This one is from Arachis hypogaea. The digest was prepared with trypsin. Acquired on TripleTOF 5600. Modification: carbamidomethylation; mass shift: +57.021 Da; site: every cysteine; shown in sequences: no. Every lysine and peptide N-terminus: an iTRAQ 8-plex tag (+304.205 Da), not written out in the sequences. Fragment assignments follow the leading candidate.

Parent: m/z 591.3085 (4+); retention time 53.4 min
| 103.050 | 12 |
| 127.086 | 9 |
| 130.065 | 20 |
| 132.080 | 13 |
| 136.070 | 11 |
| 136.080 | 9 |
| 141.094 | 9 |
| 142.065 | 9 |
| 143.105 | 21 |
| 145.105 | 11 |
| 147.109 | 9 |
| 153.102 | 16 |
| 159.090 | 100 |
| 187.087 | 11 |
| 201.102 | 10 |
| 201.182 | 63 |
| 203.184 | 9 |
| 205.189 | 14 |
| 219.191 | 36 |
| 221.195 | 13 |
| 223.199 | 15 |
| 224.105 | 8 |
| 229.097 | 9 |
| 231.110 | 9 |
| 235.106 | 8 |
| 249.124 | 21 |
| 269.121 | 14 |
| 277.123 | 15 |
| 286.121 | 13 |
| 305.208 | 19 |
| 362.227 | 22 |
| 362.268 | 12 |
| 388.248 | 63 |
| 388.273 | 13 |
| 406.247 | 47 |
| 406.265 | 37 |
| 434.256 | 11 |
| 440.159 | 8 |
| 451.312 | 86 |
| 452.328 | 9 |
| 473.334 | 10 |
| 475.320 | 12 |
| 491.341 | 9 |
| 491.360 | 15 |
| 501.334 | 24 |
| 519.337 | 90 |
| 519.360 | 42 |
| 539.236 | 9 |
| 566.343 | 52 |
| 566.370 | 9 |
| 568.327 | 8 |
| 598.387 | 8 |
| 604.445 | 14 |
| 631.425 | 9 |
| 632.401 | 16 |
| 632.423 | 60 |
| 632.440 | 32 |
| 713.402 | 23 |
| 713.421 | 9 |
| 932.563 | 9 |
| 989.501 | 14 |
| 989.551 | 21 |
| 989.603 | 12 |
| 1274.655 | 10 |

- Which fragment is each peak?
  451.312 y1 +K | 566.343 y2 +D | 713.421 y3 +F | 989.501 y5 +FE | 406.265 b1 +T | 519.337 b2 +I | 632.423 b3 +I | 932.563 b5 +WN | 989.551 b6 +G | 1274.655 b9 +PMG | 501.334 b2-H2O | 491.341 a2 | 604.445 a3 | 269.121 internal NGP | 286.121 internal GPM | 159.090 imm W | 305.208 whole tag

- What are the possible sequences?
  TIIWNGPMGVFEFDK
How sure: 99%

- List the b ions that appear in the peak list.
  b1, b2, b3, b5, b6 and b9.